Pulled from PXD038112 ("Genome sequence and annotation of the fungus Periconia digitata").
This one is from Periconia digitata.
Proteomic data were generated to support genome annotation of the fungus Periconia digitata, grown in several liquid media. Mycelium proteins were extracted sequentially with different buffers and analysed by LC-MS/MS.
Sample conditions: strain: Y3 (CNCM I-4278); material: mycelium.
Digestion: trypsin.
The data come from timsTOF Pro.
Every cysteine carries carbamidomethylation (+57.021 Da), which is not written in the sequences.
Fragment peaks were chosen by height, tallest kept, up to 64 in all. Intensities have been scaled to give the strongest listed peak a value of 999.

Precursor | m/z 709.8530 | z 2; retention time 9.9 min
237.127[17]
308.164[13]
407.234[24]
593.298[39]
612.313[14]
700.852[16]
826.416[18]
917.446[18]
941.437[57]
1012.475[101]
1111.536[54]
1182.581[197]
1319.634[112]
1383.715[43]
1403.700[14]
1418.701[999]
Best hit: VHAVADVDHAATGR
How sure: 99%
Modified residues: none
Chemical formula: C59H95N21O20
Calculated monoisotopic mass: 1417.7062 Da
Precursor error: -10.4 ppm
Share of listed intensity explained: 95%
Cleavages seen: 7 of 13
Source protein: protein kinase C (PDIGIT_LOCUS698, A0A9W4U1V7)
Residues: 255-268
Measured neutral mass: 1417.691 Da
Marked peaks: 612.31 -> y6, 826.42 -> y8, 941.44 -> y9, 1012.48 -> y10, 1111.54 -> y11, 1182.58 -> y12, 1319.63 -> y13, 308.16 -> b3, 407.23 -> b4, 593.30 -> b6, 700.85 -> prec-H2O 2+, 1418.70 -> prec